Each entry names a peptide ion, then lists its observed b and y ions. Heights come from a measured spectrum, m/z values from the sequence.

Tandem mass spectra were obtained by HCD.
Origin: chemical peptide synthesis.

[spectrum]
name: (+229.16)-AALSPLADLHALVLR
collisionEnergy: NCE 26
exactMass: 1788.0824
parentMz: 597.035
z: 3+
     peak_mz         RA %        label
--------------------------------------
     175.119           21           y1
     288.203            9           y2
     301.207            4           b1
     354.729           79         y6++
     372.244            4           b2
     387.271           15           y3
     411.271           78         y7++
     468.785           17         y8++
     485.328           15           b3
     500.355           40           y4
     504.303           22         y9++
     571.393          100           y5
     572.361           90           b4
     609.372           24        y11++
     609.856           75        b10++
     645.374           44        b11++
     652.888            5        y12++
     701.916           22        b12++
     708.452           95           y6
     744.948            2        y14++
     751.451           20        b13++
     782.497           21           b6
     807.993            9        b14++
     821.536           14           y7
     853.534           12           b7
     936.562           28           y8
     968.561           85           b8
    1007.600           26           y9
    1081.646           37           b9
    1120.684            5          y10
    1217.736            4          y11

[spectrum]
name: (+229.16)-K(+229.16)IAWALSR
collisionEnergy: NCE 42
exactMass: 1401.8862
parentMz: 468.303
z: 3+
     peak_mz         RA %        label
--------------------------------------
     175.119           86           y1
     262.151           11           y2
     294.218           50         b1++
     350.760           31         b2++
     375.235           11           y3
     386.278          100         b3++
     446.272           24           y4
     479.318           73         b4++
     514.836           42         b5++
     571.379            6         b6++
     587.428            8           b1
     614.895            5         b7++
     632.352           20           y5
     700.512            3           b2
     703.389           26           y6
     771.549            7           b3
     816.473           19           y7
     957.629            4           b4

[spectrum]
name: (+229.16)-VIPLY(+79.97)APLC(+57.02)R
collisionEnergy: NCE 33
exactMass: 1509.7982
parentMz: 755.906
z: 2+
     peak_mz         RA %        label
--------------------------------------
     175.119           19           y1
     329.239           75           b1
     335.150           16           y2
     442.323          100           b2
     535.249            9         y8++
     545.286            9           y4
     591.791            3         y9++
     616.324            4           y5
     652.460            5           b4
     859.353            4           y6
     895.489            4           b5
     966.526           13           b6
     972.437            2           y7
    1069.490           79           y8
    1176.663            7           b8
    1182.574           21           y9
    1336.694            4           b9

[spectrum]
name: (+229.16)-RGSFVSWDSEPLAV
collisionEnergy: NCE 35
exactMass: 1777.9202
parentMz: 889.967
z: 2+
     peak_mz         RA %        label
--------------------------------------
     118.086            4           y1
     189.123           11           y2
     302.207            4           y3
     386.271            5           b1
     399.260           26           y4
     525.290            6         b7++
     582.804          100         b8++
     626.320           28         b9++
     690.841           65        b10++
     730.362            8           y7
     739.367           53        b11++
     776.462            9           b5
     795.909           14        b12++
     831.428            6        b13++
     863.494            8           b6
    1049.573            4           b7
    1164.600           25           b8
    1251.632            6           b9
    1380.675           26          b10

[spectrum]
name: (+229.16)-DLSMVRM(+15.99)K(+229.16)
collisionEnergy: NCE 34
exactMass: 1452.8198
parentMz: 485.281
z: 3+
     peak_mz         RA %        label
--------------------------------------
     262.159            6         y2++
     340.210            4         y3++
     345.197           76           b1
     376.276          100           y1
     389.744            3         y4++
     458.281           62           b2
     466.265           88         b6++
     498.780            6         y6++
     539.783           10         b7++
     545.313           72           b3
     555.322           26         y7++
     676.354           75           b4
     775.422           17           b5

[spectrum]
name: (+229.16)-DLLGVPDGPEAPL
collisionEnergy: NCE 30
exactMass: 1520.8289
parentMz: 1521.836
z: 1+
     peak_mz         RA %        label
--------------------------------------
     345.197            4           b1
     458.281            4           b2
     526.287            1           y5
     571.365           12           b3
     583.309            2           y6
     628.387           22           b4
     727.455          100           b5
     795.388           48           y8
     824.508            1           b6
     894.457            2           y9
     939.535           55           b7
     951.478            3          y10
     996.556            9           b8
    1064.562            1          y11
    1177.646            2          y12
    1222.652           11          b10
    1293.689           30          b11
    1390.742            1          b12

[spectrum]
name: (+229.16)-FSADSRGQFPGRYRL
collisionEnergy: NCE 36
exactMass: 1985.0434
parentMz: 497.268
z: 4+
     peak_mz         RA %        label
--------------------------------------
     377.239            3           b1
     381.224            1         y6++
     417.235            1       y10+++
     446.246          100       y11+++
     447.238            4         b6++
     451.266            2           y3
     454.759            1         y7++
     464.271            6           b2
     475.748            1         b7++
     518.788            1         y8++
     535.308            5           b3
     539.778           10         b8++
     547.299           10         y9++
     613.312            5         b9++
     650.335           52           b4